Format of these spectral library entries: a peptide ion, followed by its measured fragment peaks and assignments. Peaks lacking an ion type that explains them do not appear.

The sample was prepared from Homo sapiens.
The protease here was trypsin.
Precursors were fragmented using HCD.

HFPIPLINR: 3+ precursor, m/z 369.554
86.097; 999 "immonium L/I"
110.072; 262 "immonium H"
120.081; 237 "immonium F"
175.119; 104 "y1"
183.149; 71 "int(PI-CO)"
211.144; 46 "int(PI)"
257.140; 64 "a2"
272.135; 43 "y2-NH3"
285.134; 250 "b2"
289.161; 49 "y2"
306.695; 46 "y5++"
385.217; 24 "y3-NH3"
402.245; 231 "y3"
467.275; 28 "a4"
495.271; 201 "b4"
515.330; 164 "y4"
612.382; 201 "y5"
How sure: firm